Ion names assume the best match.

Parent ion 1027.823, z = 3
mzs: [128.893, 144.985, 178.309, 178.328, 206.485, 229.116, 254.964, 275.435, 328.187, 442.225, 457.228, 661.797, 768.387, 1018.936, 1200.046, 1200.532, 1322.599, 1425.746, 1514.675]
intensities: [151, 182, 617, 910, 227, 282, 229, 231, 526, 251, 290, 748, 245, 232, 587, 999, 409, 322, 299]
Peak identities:
| m/z | ion |
|---|---|
| 229.116 | b2 |
| 328.187 | b3 |
| 457.228 | internal-DVIE |
| 661.797 | y14^2 |
| 1200.046 | y24^2 |
| 1322.599 | y14 |
Rank 1: LDVIELPEPTHVDETAPAAEM(ox)GGATSAESK, weak, 60%

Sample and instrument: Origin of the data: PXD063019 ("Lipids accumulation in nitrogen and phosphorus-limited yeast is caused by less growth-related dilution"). Species in the dataset: Yarrowia lipolytica and Rhodotorula toruloides. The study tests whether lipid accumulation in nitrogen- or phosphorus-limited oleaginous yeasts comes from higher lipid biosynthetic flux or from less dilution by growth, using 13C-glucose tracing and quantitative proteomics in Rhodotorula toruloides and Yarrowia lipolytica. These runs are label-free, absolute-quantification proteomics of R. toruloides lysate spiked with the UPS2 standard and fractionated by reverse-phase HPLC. Sample details: strain: IFO0880; material: cells; method: label-free data-dependent acquisition, Orbitrap Fusion Lumos. Proteins were digested with trypsin. Precursors were fragmented using HCD.